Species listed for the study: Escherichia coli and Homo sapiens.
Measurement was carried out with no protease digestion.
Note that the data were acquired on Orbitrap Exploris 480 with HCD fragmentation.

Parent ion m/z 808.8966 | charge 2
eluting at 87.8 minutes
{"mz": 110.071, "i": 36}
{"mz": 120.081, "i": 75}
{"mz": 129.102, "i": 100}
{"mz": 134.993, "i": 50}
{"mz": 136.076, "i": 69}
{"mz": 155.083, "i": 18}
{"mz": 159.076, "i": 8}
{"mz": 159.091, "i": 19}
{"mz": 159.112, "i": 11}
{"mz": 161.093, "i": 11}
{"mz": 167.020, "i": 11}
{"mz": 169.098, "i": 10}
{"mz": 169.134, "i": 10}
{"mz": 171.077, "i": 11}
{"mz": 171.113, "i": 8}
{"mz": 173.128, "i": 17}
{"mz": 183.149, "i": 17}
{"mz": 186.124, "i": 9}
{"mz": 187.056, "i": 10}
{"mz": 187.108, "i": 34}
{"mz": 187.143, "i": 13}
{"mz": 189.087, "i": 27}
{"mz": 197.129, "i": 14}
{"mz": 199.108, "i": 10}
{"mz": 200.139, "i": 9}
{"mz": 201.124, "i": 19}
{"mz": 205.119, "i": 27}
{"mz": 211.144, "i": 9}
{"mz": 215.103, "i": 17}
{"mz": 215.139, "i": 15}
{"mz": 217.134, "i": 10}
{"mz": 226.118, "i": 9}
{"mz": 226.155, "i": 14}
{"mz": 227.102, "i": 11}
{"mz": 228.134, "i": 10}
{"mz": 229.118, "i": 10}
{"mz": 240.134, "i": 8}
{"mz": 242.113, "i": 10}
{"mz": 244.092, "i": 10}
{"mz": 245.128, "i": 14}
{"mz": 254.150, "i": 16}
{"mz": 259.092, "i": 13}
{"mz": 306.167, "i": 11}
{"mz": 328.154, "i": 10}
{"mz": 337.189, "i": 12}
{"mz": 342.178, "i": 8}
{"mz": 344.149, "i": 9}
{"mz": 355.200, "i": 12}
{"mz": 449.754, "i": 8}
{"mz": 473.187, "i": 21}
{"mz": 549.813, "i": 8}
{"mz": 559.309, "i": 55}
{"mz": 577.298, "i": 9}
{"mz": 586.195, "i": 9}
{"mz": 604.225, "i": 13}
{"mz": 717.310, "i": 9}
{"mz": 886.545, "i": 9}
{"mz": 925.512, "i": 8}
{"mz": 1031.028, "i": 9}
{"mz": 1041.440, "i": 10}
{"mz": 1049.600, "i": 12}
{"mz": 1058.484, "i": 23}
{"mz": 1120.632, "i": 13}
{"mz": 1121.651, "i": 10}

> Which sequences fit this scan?
DVEEMLNNLPGVTSV
Estimated probability: 99%

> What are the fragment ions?
a2 187.108, y2 205.119, b2 215.103, PGV internal 254.150, y3 306.167, LNN internal 342.178, b3 344.149, PGVT internal 355.200, b4 473.187, y6 559.309, b5 604.225, b6 717.310, b9-17 1041.440, b9 1058.484

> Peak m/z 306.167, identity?
Ion y3 is the peak at m/z 306.167: the last 3 residues (TSV), charge 1+.

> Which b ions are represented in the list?
b2, b3, b4, b5, b6 and b9.